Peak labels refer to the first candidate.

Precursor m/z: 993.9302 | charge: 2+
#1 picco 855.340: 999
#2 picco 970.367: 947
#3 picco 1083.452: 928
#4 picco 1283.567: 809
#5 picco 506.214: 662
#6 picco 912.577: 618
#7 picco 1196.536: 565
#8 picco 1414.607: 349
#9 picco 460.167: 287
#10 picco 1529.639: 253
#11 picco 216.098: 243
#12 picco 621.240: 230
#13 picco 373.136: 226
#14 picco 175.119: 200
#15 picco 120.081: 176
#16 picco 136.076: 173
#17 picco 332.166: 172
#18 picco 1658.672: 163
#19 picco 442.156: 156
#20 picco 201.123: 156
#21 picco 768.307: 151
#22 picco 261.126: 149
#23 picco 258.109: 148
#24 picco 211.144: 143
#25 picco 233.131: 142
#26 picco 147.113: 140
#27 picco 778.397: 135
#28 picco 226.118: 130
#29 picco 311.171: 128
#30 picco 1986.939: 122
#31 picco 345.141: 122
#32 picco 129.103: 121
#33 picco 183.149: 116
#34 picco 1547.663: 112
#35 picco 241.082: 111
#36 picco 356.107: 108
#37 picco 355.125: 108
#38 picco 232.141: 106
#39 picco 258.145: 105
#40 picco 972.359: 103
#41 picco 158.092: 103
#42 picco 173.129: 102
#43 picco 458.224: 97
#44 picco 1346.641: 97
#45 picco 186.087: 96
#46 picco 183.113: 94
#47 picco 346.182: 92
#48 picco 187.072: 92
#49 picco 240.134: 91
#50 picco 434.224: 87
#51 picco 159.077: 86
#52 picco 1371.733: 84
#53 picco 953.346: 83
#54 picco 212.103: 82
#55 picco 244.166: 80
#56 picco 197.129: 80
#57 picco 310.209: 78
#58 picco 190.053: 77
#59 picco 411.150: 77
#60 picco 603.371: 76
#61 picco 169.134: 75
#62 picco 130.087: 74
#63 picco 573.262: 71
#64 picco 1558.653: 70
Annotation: 175.119 [y1+ +R]; 232.141 [y2+ +G]; 346.182 [y3+ +N]; 506.214 [y4+ +C[+57.0215]]; 621.240 [y5+ +D]; 768.307 [y6+ +F]; 855.340 [y7+ +S]; 970.367 [y8+ +D]; 1083.452 [y9+ +I]; 1196.536 [y10+ +L]; 1283.567 [y11+ +S]; 1414.607 [y12+ +M]; 1529.639 [y13+ +D]; 1658.672 [y14+ +E]; 201.123 [b2+ +LS]; 458.224 [b4+ +QE]; 158.092 [y1-NH3+]; 953.346 [y8-NH3+]; 183.113 [b2-H2O+]; 311.171 [b3-H2O+]; 173.129 [a2+]; 216.098 [int. SQ]; 258.109 [int. QE]; 332.166 [int. MSL]; 345.141 [int. SQE]; 355.125 [int. QED-H2O]; 373.136 [int. QED]; 460.167 [int. SQED]; 120.081 [imm F]
Peptide call: LSQEDMSLIDSFDC[+57.0215]NGR (99%)
Chemical formula: C80H127N23O32S2 | Theoretical neutral mass: 1985.8459 Da | Mass error: -0.0 ppm | Cleavages seen: 15 of 16 | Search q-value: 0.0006 | Precursor neutral mass: 1985.846 Da | Order taken from the database: L1-S2

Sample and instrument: Species in the dataset: Spodoptera frugiperda and Trichoplusia ni. The sample: strain: Sf21; material: cells; extract: tryptic peptides, high pH reversed-phase prefractionated; method: MaxQuant Andromeda peak list, HCD FTMS. enzyme=trypsin. Peaks come from MaxQuant's processed lists, in which most multiply charged fragments are given as 1+.